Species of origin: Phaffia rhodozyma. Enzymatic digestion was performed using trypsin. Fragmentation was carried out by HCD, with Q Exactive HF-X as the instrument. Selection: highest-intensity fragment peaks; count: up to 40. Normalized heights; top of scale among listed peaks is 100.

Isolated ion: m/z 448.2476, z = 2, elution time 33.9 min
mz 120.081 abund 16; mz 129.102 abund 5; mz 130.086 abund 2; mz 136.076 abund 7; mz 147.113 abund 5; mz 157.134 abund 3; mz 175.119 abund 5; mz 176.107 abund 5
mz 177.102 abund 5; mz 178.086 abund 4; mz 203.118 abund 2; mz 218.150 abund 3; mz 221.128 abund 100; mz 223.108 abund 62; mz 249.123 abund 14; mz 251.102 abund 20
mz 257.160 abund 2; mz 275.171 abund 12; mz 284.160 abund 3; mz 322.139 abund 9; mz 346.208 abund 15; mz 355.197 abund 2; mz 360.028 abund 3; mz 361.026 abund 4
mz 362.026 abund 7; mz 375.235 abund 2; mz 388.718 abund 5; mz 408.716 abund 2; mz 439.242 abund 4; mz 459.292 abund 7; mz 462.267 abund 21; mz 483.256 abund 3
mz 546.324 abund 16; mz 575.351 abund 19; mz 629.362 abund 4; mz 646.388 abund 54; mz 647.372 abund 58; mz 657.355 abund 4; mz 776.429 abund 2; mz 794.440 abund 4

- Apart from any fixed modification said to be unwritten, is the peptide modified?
  No reportable modification.

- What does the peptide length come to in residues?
  Residues: 9.

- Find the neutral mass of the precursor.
  894.481 Da = 2 × (m/z − 1.00728).

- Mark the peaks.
  120.081 immonium F, 129.102 y1-H2O, 130.086 y1-NH3, 147.113 y1, 218.150 y2, 221.128 a2, 249.123 b2, 257.160 y3-H2O, 275.171 y3, 346.208 y4, 388.718 y8-H2O++, 439.242 precursor-H2O++, 459.292 y5, 546.324 y6, 629.362 y7-H2O, 647.372 y7, 776.429 y8-H2O, 794.440 y8

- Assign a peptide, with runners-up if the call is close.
  TFTSIAGAK
P(correct): 0.99
Lower-ranked matches: none
Looks chimeric with: SYAISTVR (2+, m/z 448.74): 175.119 y1, 251.102 b2, 322.139 b3, 375.235 y3, 462.267 y4, 575.351 y5, 646.388 y6